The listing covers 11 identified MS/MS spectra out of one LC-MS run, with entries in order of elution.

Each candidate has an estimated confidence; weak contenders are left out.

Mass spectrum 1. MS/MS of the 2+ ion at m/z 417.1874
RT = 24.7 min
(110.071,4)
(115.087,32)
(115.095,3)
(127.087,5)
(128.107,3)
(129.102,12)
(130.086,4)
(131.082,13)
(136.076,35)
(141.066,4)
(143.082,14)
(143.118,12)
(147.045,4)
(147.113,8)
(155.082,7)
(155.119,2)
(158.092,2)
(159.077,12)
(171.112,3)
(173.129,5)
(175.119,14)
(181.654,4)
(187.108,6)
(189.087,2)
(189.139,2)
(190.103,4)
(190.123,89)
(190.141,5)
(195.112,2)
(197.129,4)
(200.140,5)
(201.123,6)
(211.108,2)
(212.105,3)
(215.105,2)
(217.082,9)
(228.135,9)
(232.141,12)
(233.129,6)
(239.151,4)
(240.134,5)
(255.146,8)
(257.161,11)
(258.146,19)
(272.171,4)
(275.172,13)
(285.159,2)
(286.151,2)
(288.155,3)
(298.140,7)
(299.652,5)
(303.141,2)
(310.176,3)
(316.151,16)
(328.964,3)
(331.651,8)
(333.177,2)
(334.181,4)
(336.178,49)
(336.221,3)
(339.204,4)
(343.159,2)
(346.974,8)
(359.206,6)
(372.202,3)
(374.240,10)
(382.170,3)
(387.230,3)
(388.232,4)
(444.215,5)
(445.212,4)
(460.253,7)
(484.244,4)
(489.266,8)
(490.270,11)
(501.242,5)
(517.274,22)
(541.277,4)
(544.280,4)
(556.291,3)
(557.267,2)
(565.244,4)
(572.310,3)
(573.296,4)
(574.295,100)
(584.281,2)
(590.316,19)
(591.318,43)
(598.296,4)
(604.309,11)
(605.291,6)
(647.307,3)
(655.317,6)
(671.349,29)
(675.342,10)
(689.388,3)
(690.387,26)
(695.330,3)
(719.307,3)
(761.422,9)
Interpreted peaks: y1 147.113 | y2 310.176 | y4 484.244 | y5 647.307 | y1-H2O 129.102 | y1-NH3 130.086 | a2 159.077 | Y immonium 136.076
Proposed peptide: GEYSSYK
ID confidence: 0.90
Modifications: none
Error: -0.1 ppm
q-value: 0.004
Observed mass: 832.360 Da
Order not shown by the fragments: G1-E2
Another precursor seems to contribute: YPGGTSPR, 2+, precursor 417.71. Ions: y1 175.119 | y2 272.171 | y3 359.206 | y4 460.253 | y5 517.274 | y6 574.295 | y7 671.349

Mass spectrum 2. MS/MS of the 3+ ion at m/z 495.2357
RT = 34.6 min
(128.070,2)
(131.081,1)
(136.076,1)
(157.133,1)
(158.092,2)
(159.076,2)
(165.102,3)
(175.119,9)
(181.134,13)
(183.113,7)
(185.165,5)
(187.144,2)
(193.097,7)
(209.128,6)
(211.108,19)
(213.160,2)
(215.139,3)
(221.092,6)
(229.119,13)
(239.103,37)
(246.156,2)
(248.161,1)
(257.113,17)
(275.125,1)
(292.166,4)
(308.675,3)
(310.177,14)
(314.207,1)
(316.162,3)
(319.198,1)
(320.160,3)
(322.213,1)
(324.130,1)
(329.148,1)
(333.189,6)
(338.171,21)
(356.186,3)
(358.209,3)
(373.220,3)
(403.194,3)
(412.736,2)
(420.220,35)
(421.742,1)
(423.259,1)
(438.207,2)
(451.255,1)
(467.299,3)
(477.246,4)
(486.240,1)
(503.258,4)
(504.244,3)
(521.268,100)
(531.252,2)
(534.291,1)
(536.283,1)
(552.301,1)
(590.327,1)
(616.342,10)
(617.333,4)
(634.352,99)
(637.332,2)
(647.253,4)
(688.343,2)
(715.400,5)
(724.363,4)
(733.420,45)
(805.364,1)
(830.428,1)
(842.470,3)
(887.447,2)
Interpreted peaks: y1 175.119 | y3 373.220 | y4 536.283 | y5 637.332 | y6 724.363 | b2 275.125 | b6 647.253 | b6++ 324.130 | y1-NH3 158.092 | b2-H2O 257.113 | Y immonium 136.076
Proposed peptide: HHAGDEISTYPTR
ID confidence: 0.90
Modifications: none
Error: +0.1 ppm
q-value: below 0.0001
Observed mass: 1482.685 Da
Order not shown by the fragments: A3-E6, P11-T12
Another precursor seems to contribute: TGDGPLEATK, 2+, precursor 494.75. Ions: b2 159.076 | y2 248.161 | y3 319.198 | y7 715.400 | y8 830.428 | y9 887.447

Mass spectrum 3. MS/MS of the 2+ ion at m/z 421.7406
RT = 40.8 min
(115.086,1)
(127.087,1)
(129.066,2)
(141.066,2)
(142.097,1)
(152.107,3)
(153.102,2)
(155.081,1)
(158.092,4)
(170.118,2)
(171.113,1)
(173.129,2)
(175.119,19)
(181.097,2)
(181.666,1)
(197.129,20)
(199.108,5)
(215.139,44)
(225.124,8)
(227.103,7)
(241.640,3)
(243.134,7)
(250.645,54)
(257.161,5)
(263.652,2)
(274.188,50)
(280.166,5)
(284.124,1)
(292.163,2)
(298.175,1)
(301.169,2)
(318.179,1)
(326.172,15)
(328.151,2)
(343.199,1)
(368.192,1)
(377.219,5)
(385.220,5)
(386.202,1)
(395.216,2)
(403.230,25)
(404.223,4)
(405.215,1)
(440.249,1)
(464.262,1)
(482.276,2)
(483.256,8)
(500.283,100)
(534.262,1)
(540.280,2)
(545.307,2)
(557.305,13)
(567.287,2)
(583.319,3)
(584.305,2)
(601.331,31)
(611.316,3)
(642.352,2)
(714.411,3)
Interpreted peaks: y1 175.119 | y3 403.230 | y5 545.307 | y6 642.352 | b3 298.175 | b5 440.249 | y1-NH3 158.092 | y3-H2O 385.220 | y3-NH3 386.202 | b3-H2O 280.166 | a2 173.129
Proposed peptide: TVPAALDR
ID confidence: 0.90
Modifications: none
Error: +1.0 ppm
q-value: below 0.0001
Observed mass: 841.467 Da
Order not shown by the fragments: T1-V2, L6-D7

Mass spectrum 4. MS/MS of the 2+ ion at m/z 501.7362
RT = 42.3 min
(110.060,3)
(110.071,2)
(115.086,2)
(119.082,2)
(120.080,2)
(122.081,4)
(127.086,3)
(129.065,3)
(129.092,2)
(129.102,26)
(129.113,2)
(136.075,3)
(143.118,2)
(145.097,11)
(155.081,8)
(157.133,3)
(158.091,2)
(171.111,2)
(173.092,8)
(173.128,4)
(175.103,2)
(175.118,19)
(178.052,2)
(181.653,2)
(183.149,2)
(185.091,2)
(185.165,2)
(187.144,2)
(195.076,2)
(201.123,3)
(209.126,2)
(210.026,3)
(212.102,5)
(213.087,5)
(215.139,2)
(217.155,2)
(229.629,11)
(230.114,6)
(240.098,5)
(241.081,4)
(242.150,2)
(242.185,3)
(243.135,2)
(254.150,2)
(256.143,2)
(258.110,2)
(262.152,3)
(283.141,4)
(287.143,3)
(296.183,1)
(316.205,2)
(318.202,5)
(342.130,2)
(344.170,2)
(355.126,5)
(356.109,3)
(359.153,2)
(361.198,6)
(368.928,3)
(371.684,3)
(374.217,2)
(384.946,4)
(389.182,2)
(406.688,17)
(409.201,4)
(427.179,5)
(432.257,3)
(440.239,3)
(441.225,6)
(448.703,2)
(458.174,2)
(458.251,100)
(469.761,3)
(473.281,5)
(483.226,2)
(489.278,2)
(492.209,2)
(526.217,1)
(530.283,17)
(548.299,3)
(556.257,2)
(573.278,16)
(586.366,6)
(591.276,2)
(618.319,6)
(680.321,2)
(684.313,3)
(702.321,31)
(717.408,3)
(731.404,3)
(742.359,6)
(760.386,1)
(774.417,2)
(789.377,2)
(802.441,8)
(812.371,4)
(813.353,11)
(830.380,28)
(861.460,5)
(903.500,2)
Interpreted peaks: y1 175.118 | y2 361.198 | y3 458.251 | y4 573.278 | y4++ 287.143 | y5 702.321 | y6 830.380 | b2 173.092 | y1-NH3 158.091 | y2-NH3 344.170 | y3-H2O 440.239 | y3-NH3 441.225 | y4-NH3 556.257 | y5-H2O 684.313 | y6-H2O 812.371 | y6-NH3 813.353 | y6-H2O++ 406.688 | b2-H2O 155.081 | b3-H2O 283.141 | a2 145.097 | internal-DP-CO 185.091 | internal-TQ-H2O 212.102 | internal-DP 213.087 | internal-TQ 230.114 | internal-QE-H2O 240.098 | internal-QE 258.110 | internal-EDP 342.130 | R immonium 129.113
Proposed peptide: ATQEDPWR
ID confidence: 0.99
Modifications: none
Error: +1.2 ppm
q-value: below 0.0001
Observed mass: 1001.458 Da
Order not shown by the fragments: A1-T2
Another precursor seems to contribute: VTALESQVR, 2+, precursor 501.78. Ions: b2 201.123 | y4 489.278 | y5 618.319 | y6 731.404 | y7 802.441

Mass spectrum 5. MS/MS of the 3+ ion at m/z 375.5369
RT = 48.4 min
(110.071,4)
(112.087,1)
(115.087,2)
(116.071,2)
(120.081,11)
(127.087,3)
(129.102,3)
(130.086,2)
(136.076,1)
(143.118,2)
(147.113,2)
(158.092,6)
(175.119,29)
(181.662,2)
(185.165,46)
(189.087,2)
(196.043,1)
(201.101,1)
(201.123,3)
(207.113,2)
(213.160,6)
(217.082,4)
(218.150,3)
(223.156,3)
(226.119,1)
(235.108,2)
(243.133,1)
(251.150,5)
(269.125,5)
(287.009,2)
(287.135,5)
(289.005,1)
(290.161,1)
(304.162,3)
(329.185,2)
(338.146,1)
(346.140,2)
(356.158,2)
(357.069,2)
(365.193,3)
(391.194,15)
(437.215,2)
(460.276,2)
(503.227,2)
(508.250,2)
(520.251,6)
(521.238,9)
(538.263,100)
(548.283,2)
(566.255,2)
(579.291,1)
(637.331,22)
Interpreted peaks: y1 147.113 | y2 218.150 | y4 460.276 | b2 251.150 | b4 437.215 | b5 566.255 | y1-H2O 129.102 | y1-NH3 130.086 | y2-NH3 201.123 | y3-H2O 329.185 | b3-H2O 290.161 | a2 223.156 | a5 538.263 | H immonium 110.071
Proposed peptide: HLGEEVLEAK
ID confidence: 0.90
Modifications: none
Error: +1.4 ppm
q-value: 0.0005
Observed mass: 1123.589 Da
Order not shown by the fragments: H1-L2, G3-E4, L7-E8

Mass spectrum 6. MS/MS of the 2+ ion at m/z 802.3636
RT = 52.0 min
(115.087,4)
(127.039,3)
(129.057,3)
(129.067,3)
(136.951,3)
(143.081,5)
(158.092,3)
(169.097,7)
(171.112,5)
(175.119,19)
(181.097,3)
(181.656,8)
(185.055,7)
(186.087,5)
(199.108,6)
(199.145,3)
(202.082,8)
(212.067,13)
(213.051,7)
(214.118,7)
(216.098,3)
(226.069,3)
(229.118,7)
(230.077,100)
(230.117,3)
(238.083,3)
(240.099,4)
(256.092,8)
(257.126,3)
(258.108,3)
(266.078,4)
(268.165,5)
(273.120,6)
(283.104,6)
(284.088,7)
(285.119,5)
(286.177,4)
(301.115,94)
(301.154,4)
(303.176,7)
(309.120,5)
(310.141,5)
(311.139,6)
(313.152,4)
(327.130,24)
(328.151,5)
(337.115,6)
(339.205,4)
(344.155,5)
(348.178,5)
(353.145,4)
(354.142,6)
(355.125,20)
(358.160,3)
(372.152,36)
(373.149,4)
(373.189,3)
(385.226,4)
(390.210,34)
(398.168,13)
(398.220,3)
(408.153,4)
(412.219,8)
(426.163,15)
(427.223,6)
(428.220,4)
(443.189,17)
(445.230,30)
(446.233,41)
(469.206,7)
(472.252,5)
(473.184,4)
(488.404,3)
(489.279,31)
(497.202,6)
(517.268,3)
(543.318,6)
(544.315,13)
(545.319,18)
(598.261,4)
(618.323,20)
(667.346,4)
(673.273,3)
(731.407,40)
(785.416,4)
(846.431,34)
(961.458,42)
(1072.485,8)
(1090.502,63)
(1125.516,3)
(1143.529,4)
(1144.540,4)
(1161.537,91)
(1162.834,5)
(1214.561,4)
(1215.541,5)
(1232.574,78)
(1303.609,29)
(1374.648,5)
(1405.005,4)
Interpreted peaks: y1 175.119 | y2 303.176 | y3 390.210 | y4 489.279 | y5 618.323 | y6 731.407 | y7 846.431 | y8 961.458 | y9 1090.502 | y10 1161.537 | y11 1232.574 | y12 1303.609 | y13 1374.648 | b2 230.077 | b3 301.115 | b4 372.152 | b5 443.189 | y1-NH3 158.092 | y4-NH3 472.252 | y9-H2O 1072.485 | y10-H2O 1143.529 | y11-H2O 1214.561 | y11-NH3 1215.541 | b2-H2O 212.067 | b2-NH3 213.051 | b3-H2O 283.104 | b3-NH3 284.088 | b4-H2O 354.142 | b4-NH3 355.125 | b5-NH3 426.163 | b6-NH3 497.202 | a2 202.082 | a3 273.120 | a4 344.155 | internal-AA-CO 115.087 | internal-AA 143.081 | internal-NA 186.087 | internal-AAA 214.118 | internal-SQ 216.098 | internal-DL 229.118 | internal-NAA 257.126 | internal-DLE 358.160 | y10-H2O isotope 1144.540
Proposed peptide: DNAAAAEDDLEVSQR
ID confidence: 0.98
Modifications: none
Error: +0.3 ppm
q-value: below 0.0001
Observed mass: 1602.713 Da
Order not shown by the fragments: D1-N2

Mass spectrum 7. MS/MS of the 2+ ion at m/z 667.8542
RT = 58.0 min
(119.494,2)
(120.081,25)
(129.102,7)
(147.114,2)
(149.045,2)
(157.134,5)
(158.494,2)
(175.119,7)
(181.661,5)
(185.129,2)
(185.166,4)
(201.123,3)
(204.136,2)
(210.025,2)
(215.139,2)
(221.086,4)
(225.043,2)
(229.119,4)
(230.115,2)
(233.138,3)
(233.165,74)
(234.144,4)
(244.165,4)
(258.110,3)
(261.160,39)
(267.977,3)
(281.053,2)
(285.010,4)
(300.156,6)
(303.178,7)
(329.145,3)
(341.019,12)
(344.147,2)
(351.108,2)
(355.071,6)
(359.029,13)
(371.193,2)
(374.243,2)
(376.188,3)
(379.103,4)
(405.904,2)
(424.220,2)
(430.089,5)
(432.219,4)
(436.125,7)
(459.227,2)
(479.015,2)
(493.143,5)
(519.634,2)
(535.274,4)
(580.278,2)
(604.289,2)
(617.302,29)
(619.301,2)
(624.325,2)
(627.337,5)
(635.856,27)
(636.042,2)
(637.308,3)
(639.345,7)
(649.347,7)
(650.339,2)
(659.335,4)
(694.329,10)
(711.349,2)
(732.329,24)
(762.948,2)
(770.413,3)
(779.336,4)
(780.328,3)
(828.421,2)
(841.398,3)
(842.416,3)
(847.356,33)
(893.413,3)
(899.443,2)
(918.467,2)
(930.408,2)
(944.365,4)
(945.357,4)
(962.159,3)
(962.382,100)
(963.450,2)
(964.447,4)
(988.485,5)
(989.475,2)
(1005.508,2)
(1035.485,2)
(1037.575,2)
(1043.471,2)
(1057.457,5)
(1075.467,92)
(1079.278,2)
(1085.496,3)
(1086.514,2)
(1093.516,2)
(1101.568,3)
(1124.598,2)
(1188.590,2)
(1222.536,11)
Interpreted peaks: y1 147.114 | y2 234.144 | b6 770.413 | b7++ 459.227 | b8 988.485 | b9 1101.568 | b10 1188.590 | y1-H2O 129.102 | y8-H2O 918.467 | b7-H2O 899.443 | b9-CH4SO 1037.575 | b10-CH4SO 1124.598 | parent-CH4SO++ 635.856 | parent-NH3++ 659.335
Proposed peptide: RLEIEEM[+15.9949]ALSK
ID confidence: 0.90
Modifications: oxidation on M7
Error: +2.0 ppm
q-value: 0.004
Observed mass: 1333.694 Da
Order not shown by the fragments: R1-E6

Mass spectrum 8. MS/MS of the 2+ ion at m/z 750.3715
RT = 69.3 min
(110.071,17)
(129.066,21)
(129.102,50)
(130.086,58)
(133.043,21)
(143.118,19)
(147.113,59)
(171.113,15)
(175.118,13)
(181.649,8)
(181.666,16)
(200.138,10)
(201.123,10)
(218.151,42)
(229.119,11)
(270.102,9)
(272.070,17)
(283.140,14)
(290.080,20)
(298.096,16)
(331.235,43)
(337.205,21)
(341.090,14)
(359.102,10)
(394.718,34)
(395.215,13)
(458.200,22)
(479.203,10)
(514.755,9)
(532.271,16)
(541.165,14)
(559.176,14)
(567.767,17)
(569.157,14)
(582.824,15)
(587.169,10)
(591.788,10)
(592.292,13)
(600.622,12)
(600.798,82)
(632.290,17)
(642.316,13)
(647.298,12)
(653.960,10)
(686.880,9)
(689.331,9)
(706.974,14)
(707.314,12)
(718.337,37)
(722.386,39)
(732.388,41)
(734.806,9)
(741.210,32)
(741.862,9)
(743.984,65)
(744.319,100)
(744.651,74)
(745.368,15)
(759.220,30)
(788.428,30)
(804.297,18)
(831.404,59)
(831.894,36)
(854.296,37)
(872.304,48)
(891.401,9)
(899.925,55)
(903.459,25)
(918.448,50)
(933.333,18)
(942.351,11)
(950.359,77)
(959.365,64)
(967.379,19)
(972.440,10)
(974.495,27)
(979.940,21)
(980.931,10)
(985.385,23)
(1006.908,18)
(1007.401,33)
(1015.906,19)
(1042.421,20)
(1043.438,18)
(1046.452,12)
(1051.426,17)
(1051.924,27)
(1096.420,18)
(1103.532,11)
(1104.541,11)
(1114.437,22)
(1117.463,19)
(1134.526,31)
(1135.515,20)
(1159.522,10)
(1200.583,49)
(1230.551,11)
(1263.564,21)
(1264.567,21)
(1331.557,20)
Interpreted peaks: y1 175.118 | y4 532.271 | y5 647.298 | y6 718.337 | y8 918.448 | y10 1103.532 | y11 1200.583 | y11++ 600.798 | b2 171.113 | y9-H2O++ 514.755 | y11-H2O++ 591.788 | a2 143.118 | parent-NH3++ 741.862 | y11-H2O++ isotope 592.292 | y10 isotope 1104.541
Proposed peptide: VAEPGQSLADDIER
ID confidence: 0.90
Modifications: none
Error: +1.4 ppm
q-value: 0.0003
Observed mass: 1498.728 Da
Order not shown by the fragments: V1-A2, G5-Q6, S7-L8, D11-E13
Another precursor seems to contribute: EC[+57.0215]C[+57.0215]HGDLLEC[+57.0215]ADDRADLAK, 3+, precursor 749.99. Ions: y1 147.113 | y2 218.151 | b2 290.080 | y3 331.235 | b4 587.169 | b6 759.220 | y7 788.428 | b7 872.304 | y9 974.495 | b8 985.385 | y11 1263.564

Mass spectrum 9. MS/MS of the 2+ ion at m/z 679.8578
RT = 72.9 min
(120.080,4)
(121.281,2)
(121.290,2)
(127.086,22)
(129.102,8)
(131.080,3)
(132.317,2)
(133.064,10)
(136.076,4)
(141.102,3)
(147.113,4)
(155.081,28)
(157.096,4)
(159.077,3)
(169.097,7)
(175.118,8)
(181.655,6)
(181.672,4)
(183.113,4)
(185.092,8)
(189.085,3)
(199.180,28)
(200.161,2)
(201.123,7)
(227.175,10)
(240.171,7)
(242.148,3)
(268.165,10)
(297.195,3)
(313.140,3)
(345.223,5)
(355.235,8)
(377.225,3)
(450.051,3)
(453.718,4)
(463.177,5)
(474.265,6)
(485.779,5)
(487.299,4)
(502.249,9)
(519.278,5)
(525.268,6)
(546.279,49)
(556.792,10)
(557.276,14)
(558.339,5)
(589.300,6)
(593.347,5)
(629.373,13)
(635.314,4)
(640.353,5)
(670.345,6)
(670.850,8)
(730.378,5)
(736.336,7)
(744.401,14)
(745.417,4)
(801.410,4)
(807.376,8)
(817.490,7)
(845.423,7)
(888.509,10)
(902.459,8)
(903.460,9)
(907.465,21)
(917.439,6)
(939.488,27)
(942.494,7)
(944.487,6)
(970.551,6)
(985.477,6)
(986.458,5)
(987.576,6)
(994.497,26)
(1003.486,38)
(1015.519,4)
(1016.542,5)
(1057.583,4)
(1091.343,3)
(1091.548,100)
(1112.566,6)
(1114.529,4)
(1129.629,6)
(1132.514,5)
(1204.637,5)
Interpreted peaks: y1 175.118 | y4 487.299 | y5 558.339 | y6 629.373 | y7 744.401 | y8 907.465 | y9 994.497 | y10 1091.548 | y10++ 546.279 | y11 1204.637 | b2 155.081 | b3 268.165 | a2 127.086 | a3 240.171 | parent-H2O++ 670.850 | internal-PS-CO 157.096 | internal-PS 185.092 | Y immonium 136.076
Proposed peptide: GPIPSYDAAQALR
ID confidence: 0.99
Modifications: none
Error: +1.5 ppm
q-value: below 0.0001
Observed mass: 1357.701 Da
Order not shown by the fragments: G1-P2, Q10-L12

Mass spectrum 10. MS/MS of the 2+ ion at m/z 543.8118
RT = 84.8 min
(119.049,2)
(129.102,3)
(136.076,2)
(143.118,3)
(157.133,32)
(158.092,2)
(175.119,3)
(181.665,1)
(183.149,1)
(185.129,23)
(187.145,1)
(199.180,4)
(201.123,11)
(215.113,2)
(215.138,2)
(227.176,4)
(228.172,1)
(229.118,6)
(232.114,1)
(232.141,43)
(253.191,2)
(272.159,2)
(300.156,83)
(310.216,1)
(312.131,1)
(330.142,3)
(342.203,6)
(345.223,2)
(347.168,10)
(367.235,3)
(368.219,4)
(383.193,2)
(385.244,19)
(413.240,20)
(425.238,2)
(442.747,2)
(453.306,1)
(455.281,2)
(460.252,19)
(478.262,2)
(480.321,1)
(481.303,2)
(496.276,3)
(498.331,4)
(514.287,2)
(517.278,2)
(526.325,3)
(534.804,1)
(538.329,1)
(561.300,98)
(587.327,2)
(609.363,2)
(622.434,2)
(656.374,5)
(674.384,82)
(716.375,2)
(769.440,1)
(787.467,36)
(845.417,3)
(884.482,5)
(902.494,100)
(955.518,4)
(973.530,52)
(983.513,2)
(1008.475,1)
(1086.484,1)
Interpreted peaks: y1 175.119 | y2 232.141 | y3 347.168 | y4 460.252 | y5 561.300 | y6 674.384 | y7 787.467 | y8 902.494 | y9 973.530 | b2 185.129 | b3 300.156 | b4 413.240 | b5 526.325 | y1-NH3 158.092 | y2-NH3 215.113 | y3-NH3 330.142 | y6-H2O 656.374 | y8-H2O 884.482 | y8-H2O++ 442.747 | y9-H2O 955.518 | y9-H2O++ 478.262 | b6-H2O 609.363 | a2 157.133 | a3 272.159 | a4 385.244 | a5 498.331 | parent-H2O++ 534.804 | internal-LT-CO 187.145 | internal-LL-CO 199.180 | internal-DL-CO 201.123 | internal-LT 215.138 | internal-LL 227.176 | internal-DL 229.118 | internal-DLL 342.203
Proposed peptide: IADLLTIDGR
ID confidence: 0.99
Modifications: none
Error: +0.9 ppm
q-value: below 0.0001
Observed mass: 1085.609 Da
Order not shown by the fragments: none
Another precursor seems to contribute: GLLKPIYEENQLGR, 3+, precursor 543.97. Ions: y3 345.223 | y5 587.327 | b6 622.434 | y6 716.375 | y7 845.417 | y8 1008.475

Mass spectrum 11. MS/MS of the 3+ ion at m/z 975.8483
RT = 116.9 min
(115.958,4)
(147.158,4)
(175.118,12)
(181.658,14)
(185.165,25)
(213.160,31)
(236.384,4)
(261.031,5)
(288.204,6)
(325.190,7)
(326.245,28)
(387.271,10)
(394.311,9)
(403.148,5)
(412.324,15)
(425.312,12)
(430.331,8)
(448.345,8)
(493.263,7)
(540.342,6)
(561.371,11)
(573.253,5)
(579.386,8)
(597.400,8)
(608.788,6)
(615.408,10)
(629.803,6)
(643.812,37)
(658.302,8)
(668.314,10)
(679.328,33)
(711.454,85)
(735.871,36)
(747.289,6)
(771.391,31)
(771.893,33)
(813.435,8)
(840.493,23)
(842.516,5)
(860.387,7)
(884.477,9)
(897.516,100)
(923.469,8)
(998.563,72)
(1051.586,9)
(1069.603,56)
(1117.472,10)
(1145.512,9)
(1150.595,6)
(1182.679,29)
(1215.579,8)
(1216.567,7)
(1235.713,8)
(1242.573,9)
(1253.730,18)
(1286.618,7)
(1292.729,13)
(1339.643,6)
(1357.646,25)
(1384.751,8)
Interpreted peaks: y1 175.118 | y2 288.204 | y3 387.271 | y6 711.454 | y7 840.493 | y8 897.516 | y9 998.563 | y10 1069.603 | y11 1182.679 | y12 1253.730 | y13 1384.751 | b2 213.160 | b3 326.245 | b4 425.312 | b5 540.342 | b8 813.435 | b9 884.477 | b12 1215.579 | b13 1286.618 | b14 1357.646 | y10-H2O 1051.586 | y12-H2O 1235.713 | b14-H2O 1339.643 | a2 185.165 | internal-PQV 325.190 | internal-ATDD 403.148
Proposed peptide: IVLVDSDAATDDAAIAMALATGEPQVVLR
ID confidence: 0.99
Modifications: none
Error: +2.2 ppm
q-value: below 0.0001
Observed mass: 2924.523 Da
Order not shown by the fragments: I1-V2, S6-A8, T10-D12, I15-A16, P24-V26

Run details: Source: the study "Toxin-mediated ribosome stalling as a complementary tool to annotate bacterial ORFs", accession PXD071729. Source species: Mycobacterium tuberculosis H37Rv. The study uses induction of the ribosome-stalling toxin VapC4 in Mycobacterium tuberculosis to find newly synthesized proteins and help annotate open reading frames. A vapC4 expression plasmid was induced (or not) with anhydrotetracycline in a parental strain and a vapBC4 deletion strain, and nascent proteins were labelled and enriched. Cultures induced with anhydrotetracycline 36 h, labelled with azidohomoalanine 12 h; newly synthesized proteins captured on alkyne click-chemistry resin, on-column trypsin digestion; label-free LC-MS/MS on Orbitrap Eclipse. The enzyme used for digestion was trypsin. MS used: Orbitrap Eclipse.